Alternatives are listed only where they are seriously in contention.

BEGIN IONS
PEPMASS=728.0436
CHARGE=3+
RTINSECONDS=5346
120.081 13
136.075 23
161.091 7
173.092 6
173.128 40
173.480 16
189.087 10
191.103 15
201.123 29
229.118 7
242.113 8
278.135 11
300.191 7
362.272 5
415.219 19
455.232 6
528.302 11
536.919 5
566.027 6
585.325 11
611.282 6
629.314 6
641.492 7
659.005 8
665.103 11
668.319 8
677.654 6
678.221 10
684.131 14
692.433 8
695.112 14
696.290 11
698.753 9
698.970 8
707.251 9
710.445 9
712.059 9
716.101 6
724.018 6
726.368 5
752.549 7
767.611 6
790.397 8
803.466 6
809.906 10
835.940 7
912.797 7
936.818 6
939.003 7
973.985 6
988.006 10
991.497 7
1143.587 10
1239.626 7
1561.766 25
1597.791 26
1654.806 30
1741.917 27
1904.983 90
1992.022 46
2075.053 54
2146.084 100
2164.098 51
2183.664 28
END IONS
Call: SLVDLGPPLM(ox)EKQVFAYSTA
Confidence in the match: 99%
PTMs: oxidation on M10; Chemical formula: C99H156N22O31S; Monoisotopic mass: 2181.1028 Da; Bond coverage: 9 of 19; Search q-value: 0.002; Source protein: Sickle tail protein homolog (KIAA1217, Q5T5P2); Observed mass: 2181.109 Da; Order not fixed by the main ion series: S1-L2, P7-F15, T19-A20
Ion assignments:
191.103,y2+
278.135,y3+
1597.791,y14+
1654.806,y15+
991.497,y18++
201.123,b2+
300.191,b3+
415.219,b4+
528.302,b5+
585.325,b6+
835.940,b15++
1741.917,b16+
1904.983,b17+
1992.022,b18+
173.092,y2-H2O+
790.397,y14-H2O++
988.006,b18-NH3++
2075.053,b19-H2O+
173.128,a2+
161.091,internal-ST-CO
189.087,internal-ST
229.118,internal-DL
455.232,internal-PPLM(ox)
120.081,imm(F)
136.075,imm(Y)

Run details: Material from Homo sapiens was analysed. Enzyme: none (no digestion step). Note that the instrument was Orbitrap Fusion.